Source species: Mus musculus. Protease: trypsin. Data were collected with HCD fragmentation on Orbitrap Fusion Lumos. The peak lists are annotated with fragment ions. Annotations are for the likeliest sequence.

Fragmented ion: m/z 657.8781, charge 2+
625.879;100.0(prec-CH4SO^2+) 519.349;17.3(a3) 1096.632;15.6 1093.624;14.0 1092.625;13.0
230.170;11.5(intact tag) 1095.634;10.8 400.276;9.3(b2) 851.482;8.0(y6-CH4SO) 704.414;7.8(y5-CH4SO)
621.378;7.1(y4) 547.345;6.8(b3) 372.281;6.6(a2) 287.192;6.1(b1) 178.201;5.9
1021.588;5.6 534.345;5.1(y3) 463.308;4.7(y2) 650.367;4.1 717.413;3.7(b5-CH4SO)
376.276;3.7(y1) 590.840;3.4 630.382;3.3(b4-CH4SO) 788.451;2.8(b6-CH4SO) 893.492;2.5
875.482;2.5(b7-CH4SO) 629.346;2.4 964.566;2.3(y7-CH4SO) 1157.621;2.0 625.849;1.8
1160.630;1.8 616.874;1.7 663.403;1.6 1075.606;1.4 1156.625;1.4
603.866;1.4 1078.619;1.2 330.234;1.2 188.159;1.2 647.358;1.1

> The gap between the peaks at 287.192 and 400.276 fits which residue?
For a gap of 113.084, the match is leucine or isoleucine (L/I), with residue mass 113.084.

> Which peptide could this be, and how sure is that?
1. (+229.16)-GLFM(+15.99)SASK(+229.16), probability 99%